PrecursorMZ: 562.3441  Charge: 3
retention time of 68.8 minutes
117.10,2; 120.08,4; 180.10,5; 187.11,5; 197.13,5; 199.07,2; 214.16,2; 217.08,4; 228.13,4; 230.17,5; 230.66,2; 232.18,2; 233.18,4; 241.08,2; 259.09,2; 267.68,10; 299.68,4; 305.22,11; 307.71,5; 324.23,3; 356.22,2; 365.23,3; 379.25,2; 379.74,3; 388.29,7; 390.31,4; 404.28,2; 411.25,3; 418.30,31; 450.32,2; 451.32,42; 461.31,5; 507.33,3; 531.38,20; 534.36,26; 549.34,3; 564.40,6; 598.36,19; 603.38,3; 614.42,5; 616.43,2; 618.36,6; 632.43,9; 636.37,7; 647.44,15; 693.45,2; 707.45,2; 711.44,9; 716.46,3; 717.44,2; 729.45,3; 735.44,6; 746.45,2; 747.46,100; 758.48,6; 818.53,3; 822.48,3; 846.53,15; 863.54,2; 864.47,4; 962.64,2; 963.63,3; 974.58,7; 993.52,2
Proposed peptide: (+304.21)-LLTDVQLM(+15.99)K(+304.21) - very strong
Mods: a TMTpro tag on the N-terminus, oxidation on M8 and a TMTpro tag on K9
Chemical formula: C63[13C]14H135N13[15N]4O21S
Monoisotopic mass: 1684.0090 Da
Matched intensity: 71%
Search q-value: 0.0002
Taxon: Homo sapiens
Observed mass: 1684.010 Da
Residues whose order the peaks leave open: none
Ion assignments:
  199.07 internal TD-H2O
  217.08 internal TD
  228.13 internal VQ
  267.68 y_2-CH4SO++
  299.68 y_2++
  305.22 whole tag
  324.23 y_3-CH4SO++
  356.22 y_3++
  390.31 a_1
  418.30 b_1
  451.32 y_1
  531.38 b_2
  534.36 y_2-CH4SO
  598.36 y_2
  614.42 b_3-H2O
  632.43 b_3
  647.44 y_3-CH4SO
  711.44 y_3
  729.45 b_4-H2O
  747.46 b_4
  818.53 a_5
  822.48 y_4-NH3
  846.53 b_5
  974.58 b_6

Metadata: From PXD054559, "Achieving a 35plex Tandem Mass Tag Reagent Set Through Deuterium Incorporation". The sample was sourced from Homo sapiens. The sample: material: cells. Peptides were generated by digestion with trypsin. The spectra were recorded with HCD fragmentation.